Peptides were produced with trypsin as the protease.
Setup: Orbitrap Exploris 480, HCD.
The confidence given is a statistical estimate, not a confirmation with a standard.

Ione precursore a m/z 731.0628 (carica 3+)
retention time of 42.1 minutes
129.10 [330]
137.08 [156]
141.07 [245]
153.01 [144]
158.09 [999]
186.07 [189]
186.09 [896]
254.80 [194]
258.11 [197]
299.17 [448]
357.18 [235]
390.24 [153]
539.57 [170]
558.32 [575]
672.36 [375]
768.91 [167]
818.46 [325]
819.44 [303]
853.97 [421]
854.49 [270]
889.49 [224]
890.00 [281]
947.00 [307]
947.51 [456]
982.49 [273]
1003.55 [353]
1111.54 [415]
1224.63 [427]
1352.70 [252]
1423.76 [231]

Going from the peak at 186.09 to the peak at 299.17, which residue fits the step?
Spacing 113.08 -> leucine or isoleucine (L/I), residue mass 113.08.

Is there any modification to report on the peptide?
Modifications to report: none.

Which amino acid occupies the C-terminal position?
Residue: lysine (K).

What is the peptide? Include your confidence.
{"NALDAAVLAKLEYFNPAGSVK": "99%"}

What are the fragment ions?
129.10: y1-H2O, 158.09: a2, 186.09: b2, 299.17: b3, 357.18: int. DAAV, 390.24: y4, 558.32: y6, 672.36: y7, 768.91: y14++, 818.46: y15++, 819.44: y8, 853.97: y16++, 889.49: y17++, 947.00: y18++, 947.51: y18++ 13C, 982.49: y9, 1003.55: y19++, 1111.54: y10, 1224.63: y11, 1352.70: y12, 1423.76: y13

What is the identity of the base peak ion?
At m/z 158.09 the ion is a2, which denotes the first 2 residues (NA), charge 1+, minus CO.

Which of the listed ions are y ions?
y4, y6, y7, y8, y9, y10, y11, y12, y13, y14, y15, y16, y17, y18 and y19.

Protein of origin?
Cysteine synthase (cysK, A0A4P9CC48), residues 27 to 47.

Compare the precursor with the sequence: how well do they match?
The m/z should be 731.0634 in theory, so the error is -0.9 ppm.